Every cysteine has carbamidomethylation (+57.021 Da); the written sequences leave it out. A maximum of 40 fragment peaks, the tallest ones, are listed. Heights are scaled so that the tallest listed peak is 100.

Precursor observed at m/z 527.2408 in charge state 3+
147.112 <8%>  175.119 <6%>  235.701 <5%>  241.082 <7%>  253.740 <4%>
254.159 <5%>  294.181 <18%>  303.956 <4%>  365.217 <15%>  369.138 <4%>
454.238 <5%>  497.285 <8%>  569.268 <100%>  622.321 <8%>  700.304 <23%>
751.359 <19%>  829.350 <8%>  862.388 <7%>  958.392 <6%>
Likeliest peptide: RPAEDMEEEQAFK - firm, 99%
Calculated mass: 1578.6984 Da; Backbone bonds with an ion: 9 of 12; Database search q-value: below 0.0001; Protein match: Heterogeneous nuclear ribonucleoprotein K (HNRNPK, P61978); Precursor neutral mass: 1578.701 Da
Fragment assignments:
147.112  y1
254.159  b2
294.181  y2
365.217  y3
454.238  b4
569.268  b5
622.321  y5
700.304  b6
751.359  y6
829.350  b7
862.388  y7-H2O
958.392  b8

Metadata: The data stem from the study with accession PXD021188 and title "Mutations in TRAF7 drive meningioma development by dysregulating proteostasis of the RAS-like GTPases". Sampled organism(s): Homo sapiens. The sample: material: primary meningeal cells; extract: tryptic digest, total proteome. enzyme=trypsin. Which instrument? Q Exactive HF.